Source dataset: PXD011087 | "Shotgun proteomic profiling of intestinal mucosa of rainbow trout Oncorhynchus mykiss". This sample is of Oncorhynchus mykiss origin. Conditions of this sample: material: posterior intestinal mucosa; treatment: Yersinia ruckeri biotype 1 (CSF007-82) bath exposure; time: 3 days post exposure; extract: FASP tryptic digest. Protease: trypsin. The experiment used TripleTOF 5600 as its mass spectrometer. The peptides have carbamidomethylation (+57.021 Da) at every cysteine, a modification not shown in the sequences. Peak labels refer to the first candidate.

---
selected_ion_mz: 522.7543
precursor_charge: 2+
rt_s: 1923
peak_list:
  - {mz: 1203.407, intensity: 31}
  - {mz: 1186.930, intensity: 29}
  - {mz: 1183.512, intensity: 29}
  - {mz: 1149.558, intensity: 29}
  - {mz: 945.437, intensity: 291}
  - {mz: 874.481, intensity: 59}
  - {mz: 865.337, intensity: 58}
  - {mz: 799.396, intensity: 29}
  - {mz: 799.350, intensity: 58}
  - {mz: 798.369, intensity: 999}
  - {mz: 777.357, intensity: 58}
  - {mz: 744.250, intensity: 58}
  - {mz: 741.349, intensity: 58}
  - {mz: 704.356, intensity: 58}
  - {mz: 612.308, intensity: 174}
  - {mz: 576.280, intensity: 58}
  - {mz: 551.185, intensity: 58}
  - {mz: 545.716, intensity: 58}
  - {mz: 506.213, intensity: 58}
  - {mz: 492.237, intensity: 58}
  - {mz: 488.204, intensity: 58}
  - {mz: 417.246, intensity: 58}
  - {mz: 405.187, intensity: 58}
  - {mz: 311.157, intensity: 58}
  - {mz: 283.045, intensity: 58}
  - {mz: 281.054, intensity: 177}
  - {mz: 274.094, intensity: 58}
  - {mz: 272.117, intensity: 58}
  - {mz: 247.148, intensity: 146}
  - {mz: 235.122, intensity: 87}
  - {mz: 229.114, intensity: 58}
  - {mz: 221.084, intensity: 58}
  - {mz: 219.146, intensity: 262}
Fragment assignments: y6 (612.308); y7 (741.349); y8 (798.369); y9 (945.437); b2 (247.148); a2 (219.146)
Peptide: VFGESTGYGK
Conf.: 90%
Mods: none
Molecular formula: C47H69N11O16
Theoretical neutral mass: 1043.4924 Da
Share of listed intensity explained: 55%
Backbone bonds with an ion: 4 of 9
Measured neutral mass: 1043.494 Da
Order taken from the database: S5-K10